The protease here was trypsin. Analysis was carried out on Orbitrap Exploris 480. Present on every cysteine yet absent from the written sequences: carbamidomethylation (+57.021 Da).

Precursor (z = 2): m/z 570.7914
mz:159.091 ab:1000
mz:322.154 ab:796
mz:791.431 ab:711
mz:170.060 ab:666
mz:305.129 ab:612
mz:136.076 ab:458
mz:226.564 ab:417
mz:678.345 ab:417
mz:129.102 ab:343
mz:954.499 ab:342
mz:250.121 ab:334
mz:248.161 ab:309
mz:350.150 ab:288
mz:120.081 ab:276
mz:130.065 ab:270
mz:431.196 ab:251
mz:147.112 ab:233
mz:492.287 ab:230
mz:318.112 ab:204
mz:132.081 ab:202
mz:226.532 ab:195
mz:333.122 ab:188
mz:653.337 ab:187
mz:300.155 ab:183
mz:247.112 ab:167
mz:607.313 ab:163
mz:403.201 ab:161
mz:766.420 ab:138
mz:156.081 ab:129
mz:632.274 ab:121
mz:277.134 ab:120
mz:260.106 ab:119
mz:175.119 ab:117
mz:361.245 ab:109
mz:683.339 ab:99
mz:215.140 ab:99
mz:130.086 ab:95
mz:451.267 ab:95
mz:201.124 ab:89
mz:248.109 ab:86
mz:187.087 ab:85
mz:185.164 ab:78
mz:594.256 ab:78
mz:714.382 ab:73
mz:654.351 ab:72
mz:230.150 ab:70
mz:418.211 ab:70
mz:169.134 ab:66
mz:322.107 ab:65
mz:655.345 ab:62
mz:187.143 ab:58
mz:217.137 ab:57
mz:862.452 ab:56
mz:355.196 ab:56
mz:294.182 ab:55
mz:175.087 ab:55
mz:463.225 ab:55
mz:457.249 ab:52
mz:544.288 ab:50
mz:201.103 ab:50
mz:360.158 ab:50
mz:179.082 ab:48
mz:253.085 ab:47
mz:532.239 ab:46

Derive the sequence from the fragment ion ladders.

Precursor (2+) at m/z 570.7914: neutral mass 1139.568 Da.

y ions read from the C-terminal end; the starting point is water plus a proton (19.018):
y1 147.112: +128.094 = K
y2 248.161: +101.049 = T
y3 361.245: +113.084 = L/I
y4 492.287: +131.042 = M
y5 607.313: +115.026 = D
y6 678.345: +71.032 = A
y7 791.431: +113.086 = L/I
y8 954.499: +163.068 = Y
What remains between the final y ion and the whole peptide (MH+)? 186.08 = W

The peptide comes out as WYIADMITK, calculated mass 1139.569 Da. These steps cannot tell L from I.

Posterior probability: 99%
What each peak is:
147.112  y1
248.161  y2
361.245  y3
492.287  y4
607.313  y5
678.345  y6
791.431  y7
954.499  y8
350.150  b2
129.102  y1-H2O
130.086  y1-NH3
230.150  y2-H2O
322.154  a2
187.143  internal IT-CO
215.140  internal IT
300.155  internal IAD
318.112  internal ADM
360.158  internal DMI
431.196  internal IADM
136.076  imm Y
159.091  imm W